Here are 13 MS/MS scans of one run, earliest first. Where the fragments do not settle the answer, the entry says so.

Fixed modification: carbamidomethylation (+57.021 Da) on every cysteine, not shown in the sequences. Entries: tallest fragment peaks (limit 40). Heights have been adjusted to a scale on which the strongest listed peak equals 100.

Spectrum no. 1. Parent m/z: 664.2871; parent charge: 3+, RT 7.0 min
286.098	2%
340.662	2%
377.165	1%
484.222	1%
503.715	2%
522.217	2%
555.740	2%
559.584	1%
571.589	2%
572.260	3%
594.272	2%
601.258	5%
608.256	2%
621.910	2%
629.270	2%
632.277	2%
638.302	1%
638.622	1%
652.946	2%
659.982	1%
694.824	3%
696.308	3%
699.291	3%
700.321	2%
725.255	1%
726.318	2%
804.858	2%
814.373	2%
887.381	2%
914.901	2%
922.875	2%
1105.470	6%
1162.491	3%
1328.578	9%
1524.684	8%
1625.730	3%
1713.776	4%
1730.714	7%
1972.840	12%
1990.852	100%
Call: not identified

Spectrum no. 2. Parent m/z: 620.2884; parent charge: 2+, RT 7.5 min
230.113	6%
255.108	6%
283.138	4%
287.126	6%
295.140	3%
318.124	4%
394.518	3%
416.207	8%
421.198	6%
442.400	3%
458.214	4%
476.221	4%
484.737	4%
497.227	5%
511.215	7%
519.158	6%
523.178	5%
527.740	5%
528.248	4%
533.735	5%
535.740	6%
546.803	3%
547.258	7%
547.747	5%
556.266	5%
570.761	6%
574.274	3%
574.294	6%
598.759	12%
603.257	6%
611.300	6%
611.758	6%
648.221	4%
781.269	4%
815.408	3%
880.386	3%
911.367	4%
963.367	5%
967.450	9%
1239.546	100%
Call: unassigned

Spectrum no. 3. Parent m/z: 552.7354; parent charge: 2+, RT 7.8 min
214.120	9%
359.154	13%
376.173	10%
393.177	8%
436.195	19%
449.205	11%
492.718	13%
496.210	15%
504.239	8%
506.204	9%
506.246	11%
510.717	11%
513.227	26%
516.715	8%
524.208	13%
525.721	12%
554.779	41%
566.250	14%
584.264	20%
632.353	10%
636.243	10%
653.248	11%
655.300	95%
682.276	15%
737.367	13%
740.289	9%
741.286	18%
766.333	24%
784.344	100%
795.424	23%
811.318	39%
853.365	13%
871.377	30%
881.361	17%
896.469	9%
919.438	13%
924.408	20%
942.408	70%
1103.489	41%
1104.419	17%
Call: unassigned

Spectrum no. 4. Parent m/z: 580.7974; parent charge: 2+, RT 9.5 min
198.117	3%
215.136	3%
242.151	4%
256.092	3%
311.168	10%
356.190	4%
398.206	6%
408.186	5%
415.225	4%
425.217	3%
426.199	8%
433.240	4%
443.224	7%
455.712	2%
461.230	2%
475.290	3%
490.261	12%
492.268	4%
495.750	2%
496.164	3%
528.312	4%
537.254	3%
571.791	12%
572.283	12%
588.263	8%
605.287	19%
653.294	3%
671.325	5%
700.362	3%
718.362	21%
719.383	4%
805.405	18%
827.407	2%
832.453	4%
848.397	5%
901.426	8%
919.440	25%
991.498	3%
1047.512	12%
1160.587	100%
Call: LQNEIDVSSR, probability 50%
Peak labels:
ion	m/z
b2	242.15
b3	356.19
precursor-H2O^2	571.79
precursor-NH3^2	572.28
y7	805.41
y8-H2O	901.43
y8	919.44
y9	1047.51
precursor	1160.59

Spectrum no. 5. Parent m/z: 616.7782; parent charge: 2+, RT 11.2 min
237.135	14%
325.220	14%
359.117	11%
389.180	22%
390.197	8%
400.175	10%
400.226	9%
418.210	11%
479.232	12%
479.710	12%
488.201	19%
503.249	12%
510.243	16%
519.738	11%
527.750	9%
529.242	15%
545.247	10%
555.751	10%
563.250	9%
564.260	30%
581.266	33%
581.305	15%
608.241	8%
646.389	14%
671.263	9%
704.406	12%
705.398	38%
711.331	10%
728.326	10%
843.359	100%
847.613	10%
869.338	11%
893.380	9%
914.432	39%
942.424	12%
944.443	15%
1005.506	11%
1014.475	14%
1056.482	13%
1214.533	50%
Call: unidentified

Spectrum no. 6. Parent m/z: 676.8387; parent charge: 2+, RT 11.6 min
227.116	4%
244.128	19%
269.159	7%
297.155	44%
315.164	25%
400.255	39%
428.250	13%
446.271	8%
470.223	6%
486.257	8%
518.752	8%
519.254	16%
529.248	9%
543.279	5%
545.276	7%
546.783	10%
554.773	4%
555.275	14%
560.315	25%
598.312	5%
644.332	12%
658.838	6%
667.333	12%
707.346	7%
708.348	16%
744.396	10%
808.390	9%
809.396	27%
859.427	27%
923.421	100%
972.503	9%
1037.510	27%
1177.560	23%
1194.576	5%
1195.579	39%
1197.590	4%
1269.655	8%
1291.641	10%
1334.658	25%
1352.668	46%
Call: not identified

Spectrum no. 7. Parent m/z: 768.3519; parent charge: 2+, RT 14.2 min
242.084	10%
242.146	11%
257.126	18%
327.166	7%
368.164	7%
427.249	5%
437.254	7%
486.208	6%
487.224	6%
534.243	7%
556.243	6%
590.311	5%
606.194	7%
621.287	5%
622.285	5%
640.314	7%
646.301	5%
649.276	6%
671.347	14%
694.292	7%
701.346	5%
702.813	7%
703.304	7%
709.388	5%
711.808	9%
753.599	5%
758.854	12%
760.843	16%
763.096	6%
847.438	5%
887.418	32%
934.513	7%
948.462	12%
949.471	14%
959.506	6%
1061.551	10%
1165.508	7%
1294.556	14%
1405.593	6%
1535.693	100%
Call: HLSM[+15.9949]DISMEAVMR, probability 30%; or HLSMDISM[+15.9949]EAVMR, probability 15%; or HLSMDISMEAVM[+15.9949]R, probability 10%
The fragments leave the site open.
Peak labels under the best match:
ion	m/z
precursor	1535.69

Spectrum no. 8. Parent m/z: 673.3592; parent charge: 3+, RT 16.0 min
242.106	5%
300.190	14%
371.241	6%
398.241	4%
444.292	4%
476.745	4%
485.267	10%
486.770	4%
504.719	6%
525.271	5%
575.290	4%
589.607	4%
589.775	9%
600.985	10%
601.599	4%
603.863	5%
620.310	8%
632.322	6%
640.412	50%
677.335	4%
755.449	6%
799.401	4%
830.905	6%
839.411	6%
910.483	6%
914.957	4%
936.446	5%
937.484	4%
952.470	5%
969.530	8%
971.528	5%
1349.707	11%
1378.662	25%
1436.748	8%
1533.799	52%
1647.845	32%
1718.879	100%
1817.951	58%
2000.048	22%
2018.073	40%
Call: unknown

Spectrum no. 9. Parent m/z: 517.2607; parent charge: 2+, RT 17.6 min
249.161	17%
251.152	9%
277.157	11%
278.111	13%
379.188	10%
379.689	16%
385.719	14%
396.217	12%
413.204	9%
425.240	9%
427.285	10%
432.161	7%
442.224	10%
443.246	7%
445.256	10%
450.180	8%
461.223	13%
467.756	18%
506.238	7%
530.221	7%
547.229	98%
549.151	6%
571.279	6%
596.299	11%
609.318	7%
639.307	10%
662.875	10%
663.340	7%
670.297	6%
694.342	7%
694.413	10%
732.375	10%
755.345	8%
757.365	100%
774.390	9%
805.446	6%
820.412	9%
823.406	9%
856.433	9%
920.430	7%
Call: none found

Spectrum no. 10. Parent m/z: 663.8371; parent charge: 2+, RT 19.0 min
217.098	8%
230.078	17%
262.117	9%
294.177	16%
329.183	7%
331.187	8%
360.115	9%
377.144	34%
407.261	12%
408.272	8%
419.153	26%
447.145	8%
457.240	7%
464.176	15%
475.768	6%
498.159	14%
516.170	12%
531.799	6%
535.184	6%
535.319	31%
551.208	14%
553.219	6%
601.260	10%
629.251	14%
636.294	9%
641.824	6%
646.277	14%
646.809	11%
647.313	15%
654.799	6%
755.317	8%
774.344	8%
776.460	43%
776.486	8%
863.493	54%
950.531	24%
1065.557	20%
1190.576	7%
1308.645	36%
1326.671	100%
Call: not identified

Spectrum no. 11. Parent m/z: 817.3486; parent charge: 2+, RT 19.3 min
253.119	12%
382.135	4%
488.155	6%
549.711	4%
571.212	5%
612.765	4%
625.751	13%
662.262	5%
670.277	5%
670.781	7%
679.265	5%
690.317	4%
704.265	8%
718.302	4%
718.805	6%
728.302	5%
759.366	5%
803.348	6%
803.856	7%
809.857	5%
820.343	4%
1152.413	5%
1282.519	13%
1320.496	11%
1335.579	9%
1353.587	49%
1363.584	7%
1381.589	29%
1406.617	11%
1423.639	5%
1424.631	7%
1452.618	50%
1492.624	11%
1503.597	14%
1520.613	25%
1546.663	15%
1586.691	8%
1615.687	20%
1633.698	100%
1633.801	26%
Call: unassigned

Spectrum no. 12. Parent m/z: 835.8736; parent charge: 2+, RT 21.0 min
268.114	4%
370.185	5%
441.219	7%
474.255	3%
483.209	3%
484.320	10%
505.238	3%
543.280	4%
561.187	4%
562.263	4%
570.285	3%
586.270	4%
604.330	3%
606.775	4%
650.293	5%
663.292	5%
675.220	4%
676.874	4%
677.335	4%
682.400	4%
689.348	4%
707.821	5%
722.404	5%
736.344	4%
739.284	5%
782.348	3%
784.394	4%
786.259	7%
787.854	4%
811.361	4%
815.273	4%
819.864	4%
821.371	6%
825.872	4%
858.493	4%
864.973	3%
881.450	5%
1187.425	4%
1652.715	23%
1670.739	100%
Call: no peptide assigned

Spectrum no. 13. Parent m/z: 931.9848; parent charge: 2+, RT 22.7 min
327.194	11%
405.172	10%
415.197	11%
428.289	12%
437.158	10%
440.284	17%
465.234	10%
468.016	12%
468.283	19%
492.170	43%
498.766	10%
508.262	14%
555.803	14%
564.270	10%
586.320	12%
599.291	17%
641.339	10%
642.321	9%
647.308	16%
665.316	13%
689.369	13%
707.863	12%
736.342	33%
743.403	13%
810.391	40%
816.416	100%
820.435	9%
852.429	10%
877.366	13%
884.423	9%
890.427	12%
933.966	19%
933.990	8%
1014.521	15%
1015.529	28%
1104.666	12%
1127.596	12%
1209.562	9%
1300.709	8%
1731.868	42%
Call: not identified

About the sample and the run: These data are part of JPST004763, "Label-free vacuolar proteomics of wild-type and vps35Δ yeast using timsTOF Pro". In terms of species, the sample is from Saccharomyces cerevisiae. The sample: strain: BY4741; material: isolated vacuoles; genotype: wild type; time: stationary phase. Protease for the digest: trypsin. Spectra were acquired on timsTOF Pro.